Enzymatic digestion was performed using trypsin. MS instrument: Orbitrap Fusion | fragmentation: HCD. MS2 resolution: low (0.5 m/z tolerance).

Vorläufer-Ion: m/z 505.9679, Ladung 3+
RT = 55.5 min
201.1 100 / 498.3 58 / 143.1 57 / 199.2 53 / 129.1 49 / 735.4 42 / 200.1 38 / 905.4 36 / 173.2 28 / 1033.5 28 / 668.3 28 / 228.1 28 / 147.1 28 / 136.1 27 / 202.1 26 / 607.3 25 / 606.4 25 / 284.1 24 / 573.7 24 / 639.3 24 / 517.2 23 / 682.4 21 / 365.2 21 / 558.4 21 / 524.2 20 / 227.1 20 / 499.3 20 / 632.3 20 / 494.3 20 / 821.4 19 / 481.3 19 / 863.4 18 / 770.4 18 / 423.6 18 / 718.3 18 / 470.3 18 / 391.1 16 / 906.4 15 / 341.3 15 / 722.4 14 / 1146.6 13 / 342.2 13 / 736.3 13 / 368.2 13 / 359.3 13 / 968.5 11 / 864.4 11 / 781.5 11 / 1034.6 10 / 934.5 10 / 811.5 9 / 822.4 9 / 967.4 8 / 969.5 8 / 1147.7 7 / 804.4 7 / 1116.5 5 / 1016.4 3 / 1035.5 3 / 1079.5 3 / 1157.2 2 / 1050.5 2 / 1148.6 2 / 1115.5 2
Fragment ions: 147.1 -> y1, 365.2 -> y3, 494.3 -> y4, 607.3 -> y5, 735.4 -> y6, 905.4 -> y8, 136.1 -> b3 2+, 498.3 -> b5, 668.3 -> b7, 781.5 -> b8, 391.1 -> b8 2+, 129.1 -> y1-H2O, 201.1 -> y2-NH3, 718.3 -> y6-NH3, 481.3 -> b5-NH3, 470.3 -> a5, 368.2 -> y6 2+ or b4-NH3, 499.3 -> b5 isotope, 736.3 -> y6 isotope, 906.4 -> y8 isotope
Possible peptides: {"KAANIIGIQIEFAK": 0.99}
Mods: none
Monoisotopic mass: 1514.8821 Da
Mass error: -0.1 ppm
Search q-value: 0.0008
Neutral mass: 1514.882 Da
Order not fixed by the main ion series: K1-A3, N4-I5, F12-A13